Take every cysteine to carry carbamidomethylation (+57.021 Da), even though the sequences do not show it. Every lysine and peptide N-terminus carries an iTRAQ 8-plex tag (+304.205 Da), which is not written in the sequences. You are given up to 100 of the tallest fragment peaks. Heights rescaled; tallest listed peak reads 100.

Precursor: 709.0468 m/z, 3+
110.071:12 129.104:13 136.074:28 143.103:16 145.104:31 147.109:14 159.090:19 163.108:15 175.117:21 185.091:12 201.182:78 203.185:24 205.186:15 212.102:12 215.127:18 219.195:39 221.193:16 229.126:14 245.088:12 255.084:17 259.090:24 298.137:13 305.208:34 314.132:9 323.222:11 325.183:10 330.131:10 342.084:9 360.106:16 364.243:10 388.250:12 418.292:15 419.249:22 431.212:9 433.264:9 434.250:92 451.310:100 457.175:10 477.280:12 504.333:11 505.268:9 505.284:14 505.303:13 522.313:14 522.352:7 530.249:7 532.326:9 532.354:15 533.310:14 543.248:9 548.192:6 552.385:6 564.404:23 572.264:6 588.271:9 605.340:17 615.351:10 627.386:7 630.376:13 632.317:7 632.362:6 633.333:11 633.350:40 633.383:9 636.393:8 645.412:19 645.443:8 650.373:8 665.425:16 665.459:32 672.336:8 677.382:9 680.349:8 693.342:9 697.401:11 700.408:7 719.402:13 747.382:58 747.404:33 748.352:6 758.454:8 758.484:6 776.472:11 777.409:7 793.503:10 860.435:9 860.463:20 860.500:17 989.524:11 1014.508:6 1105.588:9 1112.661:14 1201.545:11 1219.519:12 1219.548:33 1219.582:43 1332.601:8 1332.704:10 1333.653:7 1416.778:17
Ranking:
* EAQNLEDDLQTLK, 0.99
Modified residues: only the fixed ones
Matched intensity: 29%
Neutral mass: 2124.119 Da
Order not shown by the fragments: none
Annotated peaks:
360.106,int. EDD
388.250,y_4-H2O^2
434.250,b_1
451.310,y_1
505.284,b_2
564.404,y_2
615.351,b_3-H2O
633.350,b_3
665.459,y_3
719.402,a_4
747.404,b_4
776.472,y_4-NH3
793.503,y_4
860.463,b_5
989.524,b_6
1201.545,b_8-H2O
1219.582,b_8

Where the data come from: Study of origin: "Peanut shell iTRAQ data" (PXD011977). Sample organism: Arachis hypogaea. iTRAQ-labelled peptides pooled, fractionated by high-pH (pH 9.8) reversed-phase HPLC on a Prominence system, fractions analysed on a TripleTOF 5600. Conditions of this sample: run type: fraction series; material: shell; extract: high-pH reversed-phase peptide fraction; itraq channels: mixed treatment conditions. The peptides come from proteins digested with trypsin. Mass spectrometer: TripleTOF 5600.